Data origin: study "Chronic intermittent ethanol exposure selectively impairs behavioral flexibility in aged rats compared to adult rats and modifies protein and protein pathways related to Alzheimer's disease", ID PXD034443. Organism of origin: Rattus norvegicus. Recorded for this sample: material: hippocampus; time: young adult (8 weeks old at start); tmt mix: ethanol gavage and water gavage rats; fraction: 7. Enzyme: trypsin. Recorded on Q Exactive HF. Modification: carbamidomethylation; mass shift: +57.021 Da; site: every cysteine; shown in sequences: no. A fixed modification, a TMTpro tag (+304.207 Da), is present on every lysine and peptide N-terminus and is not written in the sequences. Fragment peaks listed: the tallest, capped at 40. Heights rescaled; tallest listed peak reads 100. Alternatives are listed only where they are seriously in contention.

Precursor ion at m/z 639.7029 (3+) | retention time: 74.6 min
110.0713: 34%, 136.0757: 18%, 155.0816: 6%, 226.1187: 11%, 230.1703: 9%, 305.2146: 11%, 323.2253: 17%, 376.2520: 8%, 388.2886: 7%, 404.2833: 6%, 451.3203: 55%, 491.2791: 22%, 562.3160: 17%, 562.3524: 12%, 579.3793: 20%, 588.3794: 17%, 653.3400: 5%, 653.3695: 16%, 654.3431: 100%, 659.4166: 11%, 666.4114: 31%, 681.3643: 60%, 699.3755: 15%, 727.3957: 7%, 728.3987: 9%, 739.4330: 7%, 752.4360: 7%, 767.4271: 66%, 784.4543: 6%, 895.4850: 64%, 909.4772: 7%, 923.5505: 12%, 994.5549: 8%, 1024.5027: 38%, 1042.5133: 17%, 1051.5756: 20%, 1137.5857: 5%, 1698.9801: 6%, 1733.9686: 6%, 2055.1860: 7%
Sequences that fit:
1. ADYLQVGVTSQK | 0.99
Modified residues: only the fixed ones
Precursor mass error: +0.2 ppm
Intensity explained: 57%
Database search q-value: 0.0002
Neutral mass: 1916.087 Da
Peak labels: imm Y = 136.0757, intact tag = 305.2146, b1 = 376.2520, y1 = 451.3203, b2 = 491.2791, y2-NH3 = 562.3524, y2 = 579.3793, b3 = 654.3431, y3 = 666.4114, a4 = 739.4330, b4 = 767.4271, b5 = 895.4850, y6 = 923.5505, b6 = 994.5549, b7 = 1051.5756